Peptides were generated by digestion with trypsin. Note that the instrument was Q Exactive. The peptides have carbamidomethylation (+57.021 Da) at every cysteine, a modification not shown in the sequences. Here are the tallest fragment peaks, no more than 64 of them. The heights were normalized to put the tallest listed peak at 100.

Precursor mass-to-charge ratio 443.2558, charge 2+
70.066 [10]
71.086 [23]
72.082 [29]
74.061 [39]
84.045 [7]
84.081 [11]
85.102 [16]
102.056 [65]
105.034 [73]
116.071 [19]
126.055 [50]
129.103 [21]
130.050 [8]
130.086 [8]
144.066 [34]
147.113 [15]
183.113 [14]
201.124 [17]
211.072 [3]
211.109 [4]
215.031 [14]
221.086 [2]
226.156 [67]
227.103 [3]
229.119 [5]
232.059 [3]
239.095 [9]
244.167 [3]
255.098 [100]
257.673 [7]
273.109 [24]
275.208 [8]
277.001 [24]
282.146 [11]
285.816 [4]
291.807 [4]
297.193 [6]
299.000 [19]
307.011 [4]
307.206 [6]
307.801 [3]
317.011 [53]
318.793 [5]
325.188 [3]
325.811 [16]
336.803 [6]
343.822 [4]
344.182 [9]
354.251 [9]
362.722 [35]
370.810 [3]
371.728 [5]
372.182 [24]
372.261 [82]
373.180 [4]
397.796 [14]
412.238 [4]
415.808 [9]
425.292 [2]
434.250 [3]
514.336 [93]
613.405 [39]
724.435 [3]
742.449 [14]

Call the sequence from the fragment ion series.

Precursor m/z = 443.2558, charge = 2+, neutral mass = 884.497 Da.

The y-ion series, read from the C-terminus, with a start of 19.018 (water plus a proton):
y1 147.113: +128.095 = K
y2 275.208: +128.095 = K
y3 372.261: +97.053 = P
y5 514.336: +142.075 = a mass that would fit A + A
y6 613.405: +99.069 = V
y7 742.449: +129.044 = E
MH+ minus the last y ion: 143.06 = T with the terminal +42.01

Beginning at a proton (1.007), read the b ions from the N-terminus:
b1 144.066: +143.059 = T with the terminal +42.01
b2 273.109: +129.043 = E
b3 372.182: +99.073 = V

The steps fix (ac)-TEV(142.075 Da)PKK, where a mass stands for residues that they leave open.

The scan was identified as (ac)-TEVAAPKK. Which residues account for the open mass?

AA weighs 142.074, for the gap of 142.075.
Its calculated mass is 884.497 Da, and the precursor gives 884.497.

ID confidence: secure, 99%
Explained peaks:
b2-H2O: 255.098
y5: 514.336
y3: 372.261
internal PK: 226.156
immonium E: 102.056
immonium T: 74.061
y6: 613.405
y7-H2O++: 362.722
b1: 144.066
immonium V: 72.082
b2: 273.109
b3: 372.182
y1-H2O: 129.103
a1: 116.071
internal EV-CO: 201.124
y1: 147.113
y7: 742.449
immonium K-NH3: 84.081
immonium P: 70.066
a3: 344.182
y3-H2O: 354.251
y1-NH3: 130.086
y2: 275.208
y5++: 257.673
immonium E-H2O: 84.045
internal APK: 297.193
y6++: 307.206
y7++: 371.728
internal EV: 229.119
internal EV-H2O: 211.109
y7-H2O: 724.435
precursor-H2O++: 434.250
y4-H2O: 425.292